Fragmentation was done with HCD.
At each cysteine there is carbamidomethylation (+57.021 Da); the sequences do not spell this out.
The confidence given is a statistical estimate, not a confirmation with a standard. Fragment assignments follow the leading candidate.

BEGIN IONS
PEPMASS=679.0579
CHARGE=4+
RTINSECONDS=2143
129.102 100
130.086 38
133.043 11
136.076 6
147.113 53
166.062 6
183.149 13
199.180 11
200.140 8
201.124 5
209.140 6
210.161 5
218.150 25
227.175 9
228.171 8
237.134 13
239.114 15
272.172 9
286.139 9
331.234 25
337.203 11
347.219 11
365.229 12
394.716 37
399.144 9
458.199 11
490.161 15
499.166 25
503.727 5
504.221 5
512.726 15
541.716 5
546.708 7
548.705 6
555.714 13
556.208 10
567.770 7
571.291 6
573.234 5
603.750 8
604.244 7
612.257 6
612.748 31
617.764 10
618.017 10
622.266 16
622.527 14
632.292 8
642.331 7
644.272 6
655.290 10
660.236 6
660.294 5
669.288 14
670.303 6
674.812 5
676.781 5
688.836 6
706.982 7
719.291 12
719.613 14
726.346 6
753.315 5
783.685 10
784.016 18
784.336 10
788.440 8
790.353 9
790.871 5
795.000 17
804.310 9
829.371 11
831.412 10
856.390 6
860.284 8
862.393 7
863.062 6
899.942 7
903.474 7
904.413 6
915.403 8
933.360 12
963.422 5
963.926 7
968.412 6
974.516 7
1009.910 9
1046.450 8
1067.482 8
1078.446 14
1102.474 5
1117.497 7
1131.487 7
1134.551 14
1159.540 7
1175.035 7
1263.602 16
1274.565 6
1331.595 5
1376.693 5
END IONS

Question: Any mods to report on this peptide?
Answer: No, there is none to report.

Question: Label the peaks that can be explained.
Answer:
129.10,y1-H2O
130.09,y1-NH3
133.04,immonium C(cam)
147.11,y1
200.14,y2-H2O
201.12,y2-NH3
210.16,b2-H2O
218.15,y2
228.17,b2
286.14,int(GDL)
331.23,y3
337.20,y6 2+
347.22,b3-H2O
365.23,b3
394.72,y7 2+
458.20,b7 2+
567.77,y10 2+
603.75,b10-H2O 2+
604.24,b10-NH3 2+
612.75,b10 2+
622.27,y21 4+
632.29,y11 2+
660.29,b11-H2O 2+
669.29,b11 2+
674.81,p-NH3 4+
688.84,y12 2+
706.98,y18 3+
790.35,b13 2+
795.00,b20 3+
1117.50,y10-NH3

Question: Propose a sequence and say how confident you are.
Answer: KVHTECCHGDLLECADDRADLAK - 99%